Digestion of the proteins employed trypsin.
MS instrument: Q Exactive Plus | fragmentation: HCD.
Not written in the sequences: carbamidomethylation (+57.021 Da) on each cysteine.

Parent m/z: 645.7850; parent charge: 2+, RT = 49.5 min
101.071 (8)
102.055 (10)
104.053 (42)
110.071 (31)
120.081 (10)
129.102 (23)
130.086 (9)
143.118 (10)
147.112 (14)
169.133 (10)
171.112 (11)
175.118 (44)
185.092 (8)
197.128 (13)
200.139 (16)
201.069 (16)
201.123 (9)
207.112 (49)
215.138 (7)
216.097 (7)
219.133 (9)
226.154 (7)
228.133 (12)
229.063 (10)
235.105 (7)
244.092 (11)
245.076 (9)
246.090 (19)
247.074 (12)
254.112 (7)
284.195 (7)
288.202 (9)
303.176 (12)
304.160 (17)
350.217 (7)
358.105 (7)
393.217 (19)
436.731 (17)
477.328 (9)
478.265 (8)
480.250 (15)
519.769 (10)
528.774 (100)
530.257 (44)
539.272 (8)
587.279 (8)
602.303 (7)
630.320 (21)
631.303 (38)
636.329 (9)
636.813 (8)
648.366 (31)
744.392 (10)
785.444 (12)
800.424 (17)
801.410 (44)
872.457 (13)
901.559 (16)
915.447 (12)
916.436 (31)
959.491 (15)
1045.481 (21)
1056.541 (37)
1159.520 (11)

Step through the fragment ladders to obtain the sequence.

The precursor at m/z 645.7850 with charge 2+ has a neutral mass of 1289.555 Da.

y ions, from the C-terminus, starting at water plus a proton (19.018):
y1 175.118: +156.100 = R
y2 304.160: +129.042 = perhaps E
y4 530.257: +226.097 = a gap, perhaps E + P
y5 631.303: +101.046 = T
y6 744.392: +113.089 = L/I
y7 801.410: +57.018 = G
y8 916.436: +115.026 = D
y9 1045.481: +129.045 = E
y10 1159.520: +114.039 = N
Step from the final y ion to the whole peptide (MH+): 131.04 = M

The steps fix MNEDGLT[gap 226.097][gap 129.042]R, where a mass stands for residues that they leave open. L = Leu or Ile.

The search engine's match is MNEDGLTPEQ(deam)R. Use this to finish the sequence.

PE weighs 226.095, for the gap of 226.097.
Q(deam) weighs 129.043, for the gap of 129.042.
The whole peptide comes to 1289.556 Da, against 1289.555 measured.

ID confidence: fairly confident
Assignments:
  175.118 y1
  304.160 y2
  530.257 y4
  631.303 y5
  744.392 y6
  801.410 y7
  916.436 y8
  1045.481 y9
  1159.520 y10
  246.090 b2
  229.063 b2-NH3
  358.105 b3-NH3
  102.055 E immonium
  104.053 M immonium